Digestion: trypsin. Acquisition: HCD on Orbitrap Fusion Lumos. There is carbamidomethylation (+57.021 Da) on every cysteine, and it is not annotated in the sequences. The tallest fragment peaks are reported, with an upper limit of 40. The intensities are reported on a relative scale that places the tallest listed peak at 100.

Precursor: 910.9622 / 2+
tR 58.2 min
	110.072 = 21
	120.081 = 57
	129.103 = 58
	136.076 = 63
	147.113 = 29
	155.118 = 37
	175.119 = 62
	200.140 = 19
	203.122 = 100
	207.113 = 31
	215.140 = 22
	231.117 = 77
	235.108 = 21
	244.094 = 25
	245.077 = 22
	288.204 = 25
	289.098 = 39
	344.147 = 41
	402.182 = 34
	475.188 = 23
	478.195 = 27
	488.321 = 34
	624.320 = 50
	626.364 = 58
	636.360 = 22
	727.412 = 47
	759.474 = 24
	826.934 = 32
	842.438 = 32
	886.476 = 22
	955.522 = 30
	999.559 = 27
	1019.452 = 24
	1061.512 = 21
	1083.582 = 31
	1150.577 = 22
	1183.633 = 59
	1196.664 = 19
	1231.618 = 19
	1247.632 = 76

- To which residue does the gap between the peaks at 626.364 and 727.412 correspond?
  A residue mass of 101.048, that of threonine (T), matches the observed gap of 101.048.

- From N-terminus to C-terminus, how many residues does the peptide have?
  Length: 15 residues.

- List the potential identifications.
  SFQDFLQLDTPPEKR - firm, 99%

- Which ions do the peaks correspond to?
  y1 175.119 | y5 626.364 | Imm-F 120.081 | y6 727.412 | y7 842.438 | a2 207.113 | y9 1083.582 | y8 955.522 | b4 478.195 | b2 235.108 | y10 1196.664
Likely interfering peptide: VMVDEPDEM[Oxidation]SAISILR (2+), giving b2 231.117 | y2 288.204 | y4 488.321 | y7 759.474 | y10 1150.577 | y11 1247.632